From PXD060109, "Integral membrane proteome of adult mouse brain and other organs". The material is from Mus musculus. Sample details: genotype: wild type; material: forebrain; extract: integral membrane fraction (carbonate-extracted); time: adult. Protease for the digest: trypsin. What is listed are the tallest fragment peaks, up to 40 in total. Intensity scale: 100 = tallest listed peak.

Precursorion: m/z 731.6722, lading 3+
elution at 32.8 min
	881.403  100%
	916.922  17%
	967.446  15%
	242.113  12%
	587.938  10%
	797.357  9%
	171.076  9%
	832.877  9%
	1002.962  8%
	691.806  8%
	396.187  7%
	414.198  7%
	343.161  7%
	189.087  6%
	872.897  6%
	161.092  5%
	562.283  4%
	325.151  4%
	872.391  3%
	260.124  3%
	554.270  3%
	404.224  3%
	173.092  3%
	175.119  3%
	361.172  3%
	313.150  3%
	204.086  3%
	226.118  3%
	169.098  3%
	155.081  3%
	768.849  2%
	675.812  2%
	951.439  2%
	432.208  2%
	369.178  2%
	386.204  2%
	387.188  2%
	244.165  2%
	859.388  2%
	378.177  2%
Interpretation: TSATAPAGGEQDRTESTETGAR, probability 99%
Elemental formula: C85H141N29O39
Theoretical neutral mass: 2191.9941 Da
Mass error: +0.3 ppm
Share of listed intensity explained: 83%
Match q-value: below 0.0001
Protein: Voltage-dependent N-type calcium channel subunit alpha-1B (Cacna1b, O55017)
Location: 860-881
Species: Mus musculus
Precursor neutral mass: 2191.995 Da
Fragment matches: 881.403 = y17^2, 916.922 = y18^2, 967.446 = y19^2, 242.113 = b3-H2O, 797.357 = y15^2, 171.076 = b2-H2O, 832.877 = y16^2, 1002.962 = y20^2, 414.198 = b5-H2O, 343.161 = b4-H2O, 189.087 = b2, 872.897 = y17-NH3^2, 161.092 = a2, 872.391 = y17-H2O^2, 260.124 = b3, 554.270 = y10^2, 404.224 = y4, 173.092 = int(AT), 175.119 = y1, 361.172 = b4, 226.118 = int(PAG), 169.098 = int(AP), 155.081 = int(AT-H2O), 768.849 = y14^2, 675.812 = y12^2, 951.439 = y9, 432.208 = b5